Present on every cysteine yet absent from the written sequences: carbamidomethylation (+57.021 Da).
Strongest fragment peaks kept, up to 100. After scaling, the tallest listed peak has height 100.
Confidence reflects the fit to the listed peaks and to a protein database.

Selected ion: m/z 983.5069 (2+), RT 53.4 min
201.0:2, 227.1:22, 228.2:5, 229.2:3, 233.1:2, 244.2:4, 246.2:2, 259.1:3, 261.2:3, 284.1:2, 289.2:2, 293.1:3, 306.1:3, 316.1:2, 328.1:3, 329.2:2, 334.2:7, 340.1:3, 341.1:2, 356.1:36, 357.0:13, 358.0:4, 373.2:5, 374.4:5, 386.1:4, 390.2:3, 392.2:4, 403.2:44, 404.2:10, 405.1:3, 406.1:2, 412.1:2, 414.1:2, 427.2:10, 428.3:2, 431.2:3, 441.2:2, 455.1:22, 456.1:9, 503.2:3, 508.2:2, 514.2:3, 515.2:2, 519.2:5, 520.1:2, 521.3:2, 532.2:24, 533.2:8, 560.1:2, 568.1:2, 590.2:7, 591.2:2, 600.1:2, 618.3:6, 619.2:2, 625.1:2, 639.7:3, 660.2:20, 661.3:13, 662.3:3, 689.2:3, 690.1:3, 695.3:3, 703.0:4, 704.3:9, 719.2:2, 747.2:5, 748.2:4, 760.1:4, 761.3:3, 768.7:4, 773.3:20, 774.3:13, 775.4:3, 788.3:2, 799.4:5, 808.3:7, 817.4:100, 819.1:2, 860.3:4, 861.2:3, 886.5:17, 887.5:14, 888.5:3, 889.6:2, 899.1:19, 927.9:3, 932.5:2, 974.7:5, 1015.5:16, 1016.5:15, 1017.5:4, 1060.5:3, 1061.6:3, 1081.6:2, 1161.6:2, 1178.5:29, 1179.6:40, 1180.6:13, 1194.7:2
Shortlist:
#1 LGYPEEVYELLKEPMR [high]
Modified residues: none
Formula: C90H140N20O27S
Theoretical neutral mass: 1964.9918 Da
Precursor mass error: +3.8 ppm
Intensity explained: 31%
Bond coverage: 11 of 15
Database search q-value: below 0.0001
Protein: Cryptic catabolic NAD-specific glutamate dehydrogenase GudB (gudB, P50735)
Residues: 32-47
Neutral mass: 1964.999 Da
Residues whose order the peaks leave open: L1-Y3, P14-R16
Fragment ions: 316.1: b3-H2O, 334.2: b3, 386.1: y3-NH3, 403.2: y3, 404.2: y3 M+1, 431.2: b4, 514.2: y4-H2O, 532.2: y4, 533.2: y4 M+1, 560.1: b5, 660.2: y5, 689.2: b6, 704.3: y11²⁺, 773.3: y6, 774.3: y6 M+1, 788.3: b7, 886.5: y7, 1015.5: y8, 1178.5: y9

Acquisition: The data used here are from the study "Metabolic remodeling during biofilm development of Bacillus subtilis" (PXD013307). The material is from Bacillus subtilis subsp. subtilis NCIB 3610 = ATCC 6051 = DSM 10. The sample: strain: NCIB 3610; material: pellicle biofilm cells; time: 28 h. Proteolysis: trypsin. Fragmented using HCD. Fragments were measured at unit resolution, so match them within 0.5 m/z.